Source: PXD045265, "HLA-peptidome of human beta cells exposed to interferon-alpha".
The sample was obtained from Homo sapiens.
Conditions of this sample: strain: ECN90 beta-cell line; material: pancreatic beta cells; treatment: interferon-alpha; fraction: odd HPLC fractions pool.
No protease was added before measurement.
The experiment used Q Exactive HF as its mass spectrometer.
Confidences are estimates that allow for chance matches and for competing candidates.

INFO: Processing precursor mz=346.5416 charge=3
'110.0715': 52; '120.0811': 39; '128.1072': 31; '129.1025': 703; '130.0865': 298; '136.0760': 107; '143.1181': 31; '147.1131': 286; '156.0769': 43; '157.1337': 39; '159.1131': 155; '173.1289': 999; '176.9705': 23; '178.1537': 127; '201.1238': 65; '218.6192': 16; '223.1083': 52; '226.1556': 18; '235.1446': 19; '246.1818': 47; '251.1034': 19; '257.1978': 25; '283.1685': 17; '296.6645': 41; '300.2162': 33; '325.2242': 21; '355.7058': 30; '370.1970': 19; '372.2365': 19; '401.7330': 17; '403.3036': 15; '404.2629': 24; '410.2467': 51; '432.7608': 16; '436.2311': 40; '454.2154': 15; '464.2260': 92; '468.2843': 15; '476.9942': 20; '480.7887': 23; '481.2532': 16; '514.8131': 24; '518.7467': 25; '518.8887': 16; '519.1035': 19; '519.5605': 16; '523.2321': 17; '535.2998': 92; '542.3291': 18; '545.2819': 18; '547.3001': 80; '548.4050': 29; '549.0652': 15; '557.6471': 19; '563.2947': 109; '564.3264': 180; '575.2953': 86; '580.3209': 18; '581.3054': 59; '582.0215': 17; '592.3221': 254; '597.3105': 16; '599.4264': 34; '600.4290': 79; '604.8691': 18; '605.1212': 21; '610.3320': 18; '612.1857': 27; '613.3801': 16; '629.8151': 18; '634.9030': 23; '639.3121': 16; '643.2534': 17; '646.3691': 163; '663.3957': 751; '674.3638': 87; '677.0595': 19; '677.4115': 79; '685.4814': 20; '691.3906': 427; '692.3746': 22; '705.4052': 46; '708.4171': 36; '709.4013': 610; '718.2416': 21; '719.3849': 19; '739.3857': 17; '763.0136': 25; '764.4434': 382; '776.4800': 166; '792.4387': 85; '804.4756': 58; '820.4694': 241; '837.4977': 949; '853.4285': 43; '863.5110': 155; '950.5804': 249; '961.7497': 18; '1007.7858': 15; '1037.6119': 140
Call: SLKSRGYVK (confident, 99%)
Molecular formula: C46H80N14O13
Calculated mass: 1036.6029 Da
Error: +0.0 ppm
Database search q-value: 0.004
Protein match: Small ribosomal subunit protein eS10 (RPS10, P46783)
Order not shown by the fragments: S4-Y7
Fragment annotation: {"y1-H2O": 129.1025, "y1-NH3": 130.0865, "Y immonium": 136.0760, "y1": 147.1131, "a2": 173.1289, "b2": 201.1238, "y2": 246.1818, "int. KSR": 372.2365, "y7-H2O++": 410.2467, "int. SRGY": 464.2260, "y6-H2O": 691.3906, "y6-NH3": 692.3746, "y6": 709.4013, "a7": 764.4434, "b7": 792.4387, "y7-NH3": 820.4694, "y7": 837.4977, "y8": 950.5804, "precursor": 1037.6119}